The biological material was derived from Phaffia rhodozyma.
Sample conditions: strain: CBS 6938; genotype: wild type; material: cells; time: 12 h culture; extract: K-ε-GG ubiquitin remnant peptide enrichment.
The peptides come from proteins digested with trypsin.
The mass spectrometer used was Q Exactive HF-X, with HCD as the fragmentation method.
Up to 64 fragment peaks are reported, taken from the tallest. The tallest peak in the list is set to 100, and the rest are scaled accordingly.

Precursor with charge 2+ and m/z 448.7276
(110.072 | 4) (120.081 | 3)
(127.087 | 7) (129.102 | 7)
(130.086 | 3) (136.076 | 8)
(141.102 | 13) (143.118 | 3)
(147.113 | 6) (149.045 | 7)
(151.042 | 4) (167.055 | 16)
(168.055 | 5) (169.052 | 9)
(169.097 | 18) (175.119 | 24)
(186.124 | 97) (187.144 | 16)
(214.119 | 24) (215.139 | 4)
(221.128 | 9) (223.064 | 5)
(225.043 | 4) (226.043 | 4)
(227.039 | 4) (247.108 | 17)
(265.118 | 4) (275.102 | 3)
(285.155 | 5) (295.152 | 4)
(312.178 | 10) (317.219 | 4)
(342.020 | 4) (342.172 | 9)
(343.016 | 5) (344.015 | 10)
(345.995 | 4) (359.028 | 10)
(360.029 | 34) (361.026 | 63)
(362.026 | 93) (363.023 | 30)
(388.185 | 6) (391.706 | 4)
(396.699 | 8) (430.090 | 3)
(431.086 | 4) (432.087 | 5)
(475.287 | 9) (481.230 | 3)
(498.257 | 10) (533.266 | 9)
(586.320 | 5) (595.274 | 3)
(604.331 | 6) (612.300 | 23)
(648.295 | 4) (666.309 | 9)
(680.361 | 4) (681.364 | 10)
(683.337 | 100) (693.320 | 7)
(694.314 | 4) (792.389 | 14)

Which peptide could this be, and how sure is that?
NVANWHR - 0.99

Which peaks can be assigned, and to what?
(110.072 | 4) [immonium H] (120.081 | 3) [n/a]
(127.087 | 7) [n/a] (129.102 | 7) [n/a]
(130.086 | 3) [n/a] (136.076 | 8) [n/a]
(141.102 | 13) [n/a] (143.118 | 3) [n/a]
(147.113 | 6) [n/a] (149.045 | 7) [n/a]
(151.042 | 4) [n/a] (167.055 | 16) [n/a]
(168.055 | 5) [n/a] (169.052 | 9) [n/a]
(169.097 | 18) [n/a] (175.119 | 24) [y1]
(186.124 | 97) [a2] (187.144 | 16) [n/a]
(214.119 | 24) [b2] (215.139 | 4) [n/a]
(221.128 | 9) [n/a] (223.064 | 5) [n/a]
(225.043 | 4) [n/a] (226.043 | 4) [n/a]
(227.039 | 4) [n/a] (247.108 | 17) [n/a]
(265.118 | 4) [n/a] (275.102 | 3) [n/a]
(285.155 | 5) [b3] (295.152 | 4) [y2-NH3]
(312.178 | 10) [y2] (317.219 | 4) [n/a]
(342.020 | 4) [n/a] (342.172 | 9) [y5++]
(343.016 | 5) [n/a] (344.015 | 10) [n/a]
(345.995 | 4) [n/a] (359.028 | 10) [n/a]
(360.029 | 34) [n/a] (361.026 | 63) [n/a]
(362.026 | 93) [n/a] (363.023 | 30) [n/a]
(388.185 | 6) [n/a] (391.706 | 4) [y6++]
(396.699 | 8) [n/a] (430.090 | 3) [n/a]
(431.086 | 4) [n/a] (432.087 | 5) [n/a]
(475.287 | 9) [n/a] (481.230 | 3) [y3-NH3]
(498.257 | 10) [y3] (533.266 | 9) [n/a]
(586.320 | 5) [n/a] (595.274 | 3) [y4-NH3]
(604.331 | 6) [n/a] (612.300 | 23) [y4]
(648.295 | 4) [n/a] (666.309 | 9) [y5-NH3]
(680.361 | 4) [n/a] (681.364 | 10) [n/a]
(683.337 | 100) [y5] (693.320 | 7) [n/a]
(694.314 | 4) [n/a] (792.389 | 14) [n/a]

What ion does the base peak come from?
The annotation at m/z 683.337 is y5, which stands for the last 5 residues (ANWHR), charge 1+.

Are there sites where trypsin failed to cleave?
No missed sites.